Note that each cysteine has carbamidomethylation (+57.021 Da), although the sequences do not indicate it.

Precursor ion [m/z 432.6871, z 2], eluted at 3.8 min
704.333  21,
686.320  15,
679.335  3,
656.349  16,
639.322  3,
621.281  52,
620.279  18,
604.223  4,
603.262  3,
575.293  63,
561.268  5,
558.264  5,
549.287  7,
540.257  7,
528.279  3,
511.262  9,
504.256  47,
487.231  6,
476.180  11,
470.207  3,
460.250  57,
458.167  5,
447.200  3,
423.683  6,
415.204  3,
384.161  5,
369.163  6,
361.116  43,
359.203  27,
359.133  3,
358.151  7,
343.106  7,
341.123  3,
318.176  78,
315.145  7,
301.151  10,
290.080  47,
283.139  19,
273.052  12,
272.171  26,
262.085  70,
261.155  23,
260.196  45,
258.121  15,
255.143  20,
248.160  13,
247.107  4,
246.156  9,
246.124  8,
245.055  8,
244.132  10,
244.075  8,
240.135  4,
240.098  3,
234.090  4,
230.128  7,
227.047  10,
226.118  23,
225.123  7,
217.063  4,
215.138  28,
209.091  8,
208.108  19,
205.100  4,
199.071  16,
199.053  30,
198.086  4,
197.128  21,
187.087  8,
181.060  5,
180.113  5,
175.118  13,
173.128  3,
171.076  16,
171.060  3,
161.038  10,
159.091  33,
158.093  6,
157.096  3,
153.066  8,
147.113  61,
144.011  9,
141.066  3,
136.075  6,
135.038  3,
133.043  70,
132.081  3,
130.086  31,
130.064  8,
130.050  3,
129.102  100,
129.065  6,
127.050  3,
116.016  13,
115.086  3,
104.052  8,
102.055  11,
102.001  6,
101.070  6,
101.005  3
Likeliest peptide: CEAWGNK
Estimated confidence: confident
Modifications: only the fixed ones; Chemical formula: C36H53N11O12S; Calculated monoisotopic mass: 863.3596 Da; Precursor error: +0.1 ppm; Matched intensity: 51%; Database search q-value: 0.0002; Precursor neutral mass: 863.360 Da; Order not shown by the fragments: none
Marked peaks: 102.055 = imm E | 129.102 = y1-H2O | 130.086 = y1-NH3 | 133.043 = a1 | 147.113 = y1 | 159.091 = imm W | 230.128 = internal AW-CO | 244.132 = y2-NH3 | 258.121 = internal AW | 261.155 = y2 | 262.085 = a2 | 290.080 = b2 | 301.151 = y3-NH3 | 315.145 = internal AWG | 318.176 = y3 | 343.106 = b3-H2O | 358.151 = internal WGN | 361.116 = b3 | 423.683 = p-H2O++ | 487.231 = y4-NH3 | 504.256 = y4 | 558.264 = y5-NH3 | 575.293 = y5 | 604.223 = b5 | 686.320 = y6-H2O | 704.333 = y6

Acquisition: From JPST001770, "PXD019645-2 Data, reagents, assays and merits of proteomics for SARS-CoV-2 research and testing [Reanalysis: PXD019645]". Proteolysis: trypsin. Spectra were acquired on Orbitrap Fusion Lumos.